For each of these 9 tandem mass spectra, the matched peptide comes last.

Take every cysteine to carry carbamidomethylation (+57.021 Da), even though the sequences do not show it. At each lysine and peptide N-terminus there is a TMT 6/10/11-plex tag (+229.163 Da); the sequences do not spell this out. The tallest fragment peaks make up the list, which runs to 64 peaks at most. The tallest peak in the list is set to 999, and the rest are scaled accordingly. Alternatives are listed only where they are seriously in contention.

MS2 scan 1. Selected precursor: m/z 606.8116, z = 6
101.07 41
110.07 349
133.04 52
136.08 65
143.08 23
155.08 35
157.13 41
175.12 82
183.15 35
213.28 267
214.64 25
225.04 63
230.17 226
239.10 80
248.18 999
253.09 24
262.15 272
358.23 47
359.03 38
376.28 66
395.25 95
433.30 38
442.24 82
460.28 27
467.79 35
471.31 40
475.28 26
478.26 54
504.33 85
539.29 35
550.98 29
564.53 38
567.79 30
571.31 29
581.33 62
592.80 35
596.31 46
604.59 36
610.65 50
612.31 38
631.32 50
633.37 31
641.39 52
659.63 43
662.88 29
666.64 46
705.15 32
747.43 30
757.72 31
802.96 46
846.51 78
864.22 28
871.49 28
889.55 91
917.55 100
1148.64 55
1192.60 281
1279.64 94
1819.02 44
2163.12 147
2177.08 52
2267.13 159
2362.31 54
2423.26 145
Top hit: KSDGACDSPSSDKENSSQIAQDHQK
Chance of being right: 90%
Lower-ranked matches: none
Monoisotopic mass: 3634.8305 Da | Share of listed intensity explained: 32% | Protein: Tyrosine-protein kinase BAZ1B (BAZ1B, Q9UIG0)
Peak identities:
y1: 376.28
y2: 504.33
y3: 641.39
y6^2+: 478.26
b3^2+: 395.25
b4: 846.51
b5: 917.55
b6^2+: 539.29
b7: 1192.60
b8: 1279.64
b8-18^2+: 631.32
a5: 889.55
Imm-Q: 101.07
Imm-H: 110.07
Imm-C(cam): 133.04
cleaved tag: 230.17

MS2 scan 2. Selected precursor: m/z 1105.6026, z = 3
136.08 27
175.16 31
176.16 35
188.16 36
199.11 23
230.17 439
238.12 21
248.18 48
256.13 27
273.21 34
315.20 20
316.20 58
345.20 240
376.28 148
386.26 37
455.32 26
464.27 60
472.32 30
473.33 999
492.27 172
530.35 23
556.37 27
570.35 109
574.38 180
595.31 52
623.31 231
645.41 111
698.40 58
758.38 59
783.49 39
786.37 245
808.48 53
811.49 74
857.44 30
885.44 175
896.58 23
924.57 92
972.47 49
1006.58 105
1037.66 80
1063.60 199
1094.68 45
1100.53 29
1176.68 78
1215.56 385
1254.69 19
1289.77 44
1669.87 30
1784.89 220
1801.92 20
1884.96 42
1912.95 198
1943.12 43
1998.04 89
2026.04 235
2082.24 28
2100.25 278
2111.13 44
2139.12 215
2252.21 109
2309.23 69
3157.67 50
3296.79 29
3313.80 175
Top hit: DFMYVSQDPKDQLLLGPTYATPK
Chance of being right: 99%
Lower-ranked matches: none
Monoisotopic mass: 3313.7877 Da | Share of listed intensity explained: 87% | Protein: Trifunctional enzyme subunit beta, mitochondrial (HADHB, P55084)
Peak identities:
y1: 376.28
y2: 473.33
y3: 574.38
y4: 645.41
y5: 808.48
y7: 1006.58
y8: 1063.60
y9: 1176.68
y10: 1289.77
y15: 2100.25
b1: 345.20
b2: 492.27
b3: 623.31
b4: 786.37
b5: 885.44
b6: 972.47
b7: 1100.53
b8: 1215.56
b10: 1669.87
b11: 1784.89
b12: 1912.95
b13: 2026.04
b14: 2139.12
b15: 2252.21
b16: 2309.23
y2-18: 455.32
y3-18: 556.37
y15-18: 2082.24
a2: 464.27
a3: 595.31
a4: 758.38
a5: 857.44
a12: 1884.96
a13: 1998.04
a14: 2111.13
int PT: 199.11
int GPT-18: 238.12
int GPT: 256.13
int DPK: 570.35
int QDPK: 698.40
int PKDQL: 811.49
int PKDQLL: 924.57
Imm-Y: 136.08
cleaved tag: 230.17

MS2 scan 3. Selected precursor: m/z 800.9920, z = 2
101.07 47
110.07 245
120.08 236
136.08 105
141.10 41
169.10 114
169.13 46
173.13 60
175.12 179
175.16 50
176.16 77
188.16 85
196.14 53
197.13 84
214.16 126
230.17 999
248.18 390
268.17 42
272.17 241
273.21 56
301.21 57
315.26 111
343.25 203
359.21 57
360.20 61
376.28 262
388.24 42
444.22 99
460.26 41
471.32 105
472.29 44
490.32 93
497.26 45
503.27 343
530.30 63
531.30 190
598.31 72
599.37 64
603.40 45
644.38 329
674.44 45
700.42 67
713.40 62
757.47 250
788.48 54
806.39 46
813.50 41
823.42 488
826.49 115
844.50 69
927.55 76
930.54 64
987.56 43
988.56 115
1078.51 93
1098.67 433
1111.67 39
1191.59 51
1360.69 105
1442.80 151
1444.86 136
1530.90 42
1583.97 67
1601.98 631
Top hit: LQQTLNALNK
Chance of being right: 90%
Lower-ranked matches: none
Monoisotopic mass: 1599.9714 Da | Share of listed intensity explained: 25% | Protein: Ras GTPase-activating-like protein IQGAP2 (IQGAP2, Q13576)
Peak identities:
y1: 376.28
y2: 490.32
y3: 603.40
y4: 674.44
y5: 788.48
b1: 343.25
b2: 471.32
b3: 599.37
b4: 700.42
b5: 813.50
b6: 927.55
b8: 1111.67
a1: 315.26
Imm-Q: 101.07
cleaved tag: 230.17

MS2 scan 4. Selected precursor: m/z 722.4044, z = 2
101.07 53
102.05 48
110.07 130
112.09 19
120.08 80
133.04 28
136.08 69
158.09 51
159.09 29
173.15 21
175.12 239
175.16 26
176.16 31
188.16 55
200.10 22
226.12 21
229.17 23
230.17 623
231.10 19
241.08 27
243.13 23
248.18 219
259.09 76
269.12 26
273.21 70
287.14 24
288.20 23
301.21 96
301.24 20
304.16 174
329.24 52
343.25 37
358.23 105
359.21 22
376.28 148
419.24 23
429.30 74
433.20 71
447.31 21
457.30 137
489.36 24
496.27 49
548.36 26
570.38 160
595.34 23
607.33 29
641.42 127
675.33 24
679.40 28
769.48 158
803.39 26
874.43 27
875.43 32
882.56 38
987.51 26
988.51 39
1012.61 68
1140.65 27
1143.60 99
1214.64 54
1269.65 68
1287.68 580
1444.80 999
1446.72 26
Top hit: AGVLAQLEEER
Chance of being right: 99%
Lower-ranked matches: none
Monoisotopic mass: 1442.7932 Da | Share of listed intensity explained: 43% | Protein: Myosin-14 (MYH14, Q7Z406)
Peak identities:
y1: 175.12
y2: 304.16
y3: 433.20
y5: 675.33
y6: 803.39
y7: 874.43
y8: 987.51
y10: 1143.60
b1: 301.21
b2: 358.23
b3: 457.30
b4: 570.38
b5: 641.42
b6: 769.48
b7: 882.56
b9: 1140.65
y1-17: 158.09
y2-17: 287.14
a1: 273.21
a3: 429.30
Imm-Q: 101.07
Imm-E: 102.05
Imm-R-17: 112.09
cleaved tag: 230.17

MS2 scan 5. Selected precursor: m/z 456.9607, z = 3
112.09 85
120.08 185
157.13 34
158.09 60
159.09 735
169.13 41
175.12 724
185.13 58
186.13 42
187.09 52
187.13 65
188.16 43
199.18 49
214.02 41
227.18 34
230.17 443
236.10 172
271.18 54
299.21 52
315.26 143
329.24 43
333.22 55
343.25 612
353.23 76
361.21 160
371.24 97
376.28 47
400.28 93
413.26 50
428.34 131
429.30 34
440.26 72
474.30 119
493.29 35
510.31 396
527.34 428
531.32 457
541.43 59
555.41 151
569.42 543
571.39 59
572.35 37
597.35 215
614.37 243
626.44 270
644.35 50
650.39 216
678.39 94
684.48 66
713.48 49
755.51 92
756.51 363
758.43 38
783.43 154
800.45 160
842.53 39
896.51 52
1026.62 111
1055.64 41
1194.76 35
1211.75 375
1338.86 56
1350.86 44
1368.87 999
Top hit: LIIWSPVRR
Chance of being right: 99%
Lower-ranked matches: none
Monoisotopic mass: 1367.8604 Da | Share of listed intensity explained: 63% | Protein: Glutathione peroxidase 2 (GPX2, P18283)
Peak identities:
y1: 175.12
y4: 527.34
y5: 614.37
y6: 800.45
y8: 1026.62
b1: 343.25
b3: 569.42
b4: 755.51
b5: 842.53
b8: 1194.76
y1-17: 158.09
y3-17: 413.26
y4-17: 510.31
y5-17: 597.35
y6-17: 783.43
y7-17: 896.51
a1: 315.26
a2: 428.34
a3: 541.43
prec: 1368.87
int II-28: 199.18
int II: 227.18
int PVR: 353.23
int SPVR: 440.26
Imm-R-17: 112.09
Imm-W: 159.09
cleaved tag: 230.17

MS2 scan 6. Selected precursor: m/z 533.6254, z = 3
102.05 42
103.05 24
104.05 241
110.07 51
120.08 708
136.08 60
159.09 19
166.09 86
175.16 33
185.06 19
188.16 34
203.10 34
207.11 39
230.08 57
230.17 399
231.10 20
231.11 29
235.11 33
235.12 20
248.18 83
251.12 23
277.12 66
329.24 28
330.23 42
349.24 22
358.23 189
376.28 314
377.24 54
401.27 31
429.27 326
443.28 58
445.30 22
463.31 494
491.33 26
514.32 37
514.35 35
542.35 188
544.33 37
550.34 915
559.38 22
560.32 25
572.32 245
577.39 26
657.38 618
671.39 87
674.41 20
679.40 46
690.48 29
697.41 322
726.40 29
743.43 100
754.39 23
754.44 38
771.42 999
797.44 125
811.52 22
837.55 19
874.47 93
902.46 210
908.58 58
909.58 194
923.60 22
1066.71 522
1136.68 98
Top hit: QALDNMFSSK
Chance of being right: 99%
Lower-ranked matches: none
Monoisotopic mass: 1597.8540 Da | Share of listed intensity explained: 72% | Protein: Gastrokine-2 (GKN2, Q86XP6)
Peak identities:
y1: 376.28
y2: 463.31
y3: 550.34
y4: 697.41
b1: 358.23
b2: 429.27
b3: 542.35
b4: 657.38
b5: 771.42
b6: 902.46
y2-18: 445.30
y4-18: 679.40
b5-17: 754.39
a1: 330.23
a2: 401.27
a3: 514.35
a5: 743.43
a6: 874.47
int FS-28: 207.11
int DN: 230.08
int FS: 235.11
Imm-M: 104.05
Imm-F: 120.08
cleaved tag: 230.17

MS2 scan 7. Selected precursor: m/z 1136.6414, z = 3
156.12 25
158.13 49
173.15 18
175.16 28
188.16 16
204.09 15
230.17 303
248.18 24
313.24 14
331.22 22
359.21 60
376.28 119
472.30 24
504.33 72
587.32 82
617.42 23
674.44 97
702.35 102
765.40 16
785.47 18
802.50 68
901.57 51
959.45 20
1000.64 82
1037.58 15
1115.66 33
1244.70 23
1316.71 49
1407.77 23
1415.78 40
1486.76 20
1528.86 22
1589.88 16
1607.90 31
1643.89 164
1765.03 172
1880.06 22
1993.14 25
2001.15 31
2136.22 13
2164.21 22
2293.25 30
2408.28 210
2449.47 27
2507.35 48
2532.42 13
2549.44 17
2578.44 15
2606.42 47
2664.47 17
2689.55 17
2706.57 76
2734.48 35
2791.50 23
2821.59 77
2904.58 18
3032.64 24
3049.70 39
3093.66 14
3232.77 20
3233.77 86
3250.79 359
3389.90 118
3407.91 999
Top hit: ELDDQEKVLDKYEDVVQGLQK
Chance of being right: 99%
Lower-ranked matches: none
Monoisotopic mass: 3406.9007 Da | Share of listed intensity explained: 79% | Protein: Periplakin (PPL, O60437)
Peak identities:
y1: 376.28
y2: 504.33
y3: 617.42
y4: 674.44
y5: 802.50
y6: 901.57
y7: 1000.64
y8: 1115.66
y9: 1244.70
y10: 1407.77
y11: 1765.03
y12: 1880.06
y13: 1993.14
y15: 2449.47
y17: 2706.57
y18: 2821.59
y20: 3049.70
b1: 359.21
b2: 472.30
b3: 587.32
b4: 702.35
b6: 959.45
b7: 1316.71
b8: 1415.78
b9: 1528.86
b10: 1643.89
b11: 2001.15
b12: 2164.21
b13: 2293.25
b14: 2408.28
b15: 2507.35
b16: 2606.42
b17: 2734.48
b18: 2791.50
b19: 2904.58
b20: 3032.64
y5-17: 785.47
y17-17: 2689.55
a1: 331.22
a12: 2136.22
a16: 2578.44
prec: 3407.91
int DKYE: 765.40
cleaved tag: 230.17

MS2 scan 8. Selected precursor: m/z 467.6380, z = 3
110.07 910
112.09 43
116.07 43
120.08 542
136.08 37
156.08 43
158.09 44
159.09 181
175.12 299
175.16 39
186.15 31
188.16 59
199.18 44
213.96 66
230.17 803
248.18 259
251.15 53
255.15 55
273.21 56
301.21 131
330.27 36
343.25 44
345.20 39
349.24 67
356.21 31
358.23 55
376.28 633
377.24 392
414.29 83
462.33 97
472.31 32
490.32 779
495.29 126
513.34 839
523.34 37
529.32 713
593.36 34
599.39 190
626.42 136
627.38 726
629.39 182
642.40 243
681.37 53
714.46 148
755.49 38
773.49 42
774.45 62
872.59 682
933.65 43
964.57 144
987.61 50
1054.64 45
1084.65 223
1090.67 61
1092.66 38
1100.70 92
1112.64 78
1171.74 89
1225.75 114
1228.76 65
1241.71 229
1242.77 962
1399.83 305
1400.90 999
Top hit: ALDLINKR
Chance of being right: 99%
Lower-ranked matches: none
Monoisotopic mass: 1399.8917 Da | Share of listed intensity explained: 32% | Protein: Histidine-rich glycoprotein (HRG, P04196)
Peak identities:
y1: 175.12
y5: 872.59
y6: 987.61
y7: 1100.70
b1: 301.21
b2: 414.29
b3: 529.32
b4: 642.40
b5: 755.49
y1-17: 158.09
y3-17: 629.39
a1: 273.21
prec: 1400.90
Imm-R-17: 112.09
cleaved tag: 230.17

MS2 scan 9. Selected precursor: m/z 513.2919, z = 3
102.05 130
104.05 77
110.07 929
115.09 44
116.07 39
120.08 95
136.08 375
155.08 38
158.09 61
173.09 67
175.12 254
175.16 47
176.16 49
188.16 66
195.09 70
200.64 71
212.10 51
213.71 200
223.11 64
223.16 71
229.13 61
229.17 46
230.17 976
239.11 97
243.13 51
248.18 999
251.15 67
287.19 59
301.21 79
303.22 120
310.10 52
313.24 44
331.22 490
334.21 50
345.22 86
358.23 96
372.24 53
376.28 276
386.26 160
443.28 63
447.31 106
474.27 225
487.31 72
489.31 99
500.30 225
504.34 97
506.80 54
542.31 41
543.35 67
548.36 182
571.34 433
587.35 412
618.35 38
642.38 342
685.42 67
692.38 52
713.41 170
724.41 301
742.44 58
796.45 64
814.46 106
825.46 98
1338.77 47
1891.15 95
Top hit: AAAGAAATHLEVAR
Chance of being right: 99%
Lower-ranked matches: none
Monoisotopic mass: 1536.8575 Da | Share of listed intensity explained: 51% | Protein: GPI-anchor transamidase component PIGS (PIGS, Q96S52)
Peak identities:
y1: 175.12
y3: 345.22
y4: 474.27
y5: 587.35
y6: 724.41
y7: 825.46
b1: 301.21
b2: 372.24
b3: 443.28
b4: 500.30
b5: 571.34
b6: 642.38
b7: 713.41
b8: 814.46
y1-17: 158.09
y2-17: 229.13
b8-18: 796.45
a5: 543.35
a7: 685.42
Imm-E: 102.05
Imm-H: 110.07
cleaved tag: 230.17

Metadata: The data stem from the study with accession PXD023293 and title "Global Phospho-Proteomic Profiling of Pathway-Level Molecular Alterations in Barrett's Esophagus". The sample originates from Homo sapiens. Protease used: trypsin. Recorded on Q Exactive HF-X. Where isotope peaks gave a fragment's charge, it was converted to its singly charged m/z.